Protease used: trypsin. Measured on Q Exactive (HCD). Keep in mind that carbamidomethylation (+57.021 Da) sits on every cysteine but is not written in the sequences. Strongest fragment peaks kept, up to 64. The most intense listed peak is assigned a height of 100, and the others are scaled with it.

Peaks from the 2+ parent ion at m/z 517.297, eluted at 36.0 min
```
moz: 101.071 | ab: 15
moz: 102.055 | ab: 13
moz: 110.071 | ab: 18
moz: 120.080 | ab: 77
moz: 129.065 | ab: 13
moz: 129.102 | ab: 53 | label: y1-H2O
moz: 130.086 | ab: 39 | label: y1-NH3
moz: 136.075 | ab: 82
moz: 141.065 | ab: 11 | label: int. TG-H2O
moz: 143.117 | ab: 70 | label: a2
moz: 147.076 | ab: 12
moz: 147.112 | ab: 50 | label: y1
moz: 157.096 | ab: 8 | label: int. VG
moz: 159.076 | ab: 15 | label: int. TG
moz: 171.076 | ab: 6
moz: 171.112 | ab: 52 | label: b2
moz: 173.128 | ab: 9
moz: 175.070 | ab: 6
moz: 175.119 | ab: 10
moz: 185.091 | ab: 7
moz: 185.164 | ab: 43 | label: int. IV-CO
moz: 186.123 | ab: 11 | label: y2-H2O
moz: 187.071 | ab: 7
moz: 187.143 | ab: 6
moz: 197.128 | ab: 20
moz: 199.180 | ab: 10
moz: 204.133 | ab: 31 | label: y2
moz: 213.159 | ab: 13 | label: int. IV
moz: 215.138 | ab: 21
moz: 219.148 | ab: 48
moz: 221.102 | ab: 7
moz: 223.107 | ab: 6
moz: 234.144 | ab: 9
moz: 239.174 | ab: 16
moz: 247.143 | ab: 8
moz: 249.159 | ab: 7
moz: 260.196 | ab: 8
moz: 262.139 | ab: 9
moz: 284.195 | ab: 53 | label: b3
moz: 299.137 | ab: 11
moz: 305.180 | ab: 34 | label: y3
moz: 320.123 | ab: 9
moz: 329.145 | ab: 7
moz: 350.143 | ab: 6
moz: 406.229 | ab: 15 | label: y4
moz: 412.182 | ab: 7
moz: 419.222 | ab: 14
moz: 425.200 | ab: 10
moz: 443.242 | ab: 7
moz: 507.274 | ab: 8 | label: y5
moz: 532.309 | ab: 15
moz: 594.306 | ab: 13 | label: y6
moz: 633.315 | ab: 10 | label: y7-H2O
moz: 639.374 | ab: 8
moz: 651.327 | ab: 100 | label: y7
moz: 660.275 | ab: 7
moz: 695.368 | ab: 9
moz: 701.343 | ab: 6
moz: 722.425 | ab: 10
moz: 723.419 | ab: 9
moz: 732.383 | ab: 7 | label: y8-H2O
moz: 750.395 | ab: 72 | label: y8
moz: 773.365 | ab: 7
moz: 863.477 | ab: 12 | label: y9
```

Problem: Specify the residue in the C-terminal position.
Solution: The residue is lysine (K).

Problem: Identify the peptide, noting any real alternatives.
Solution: GLIVGSTTTGK [very high, 99%]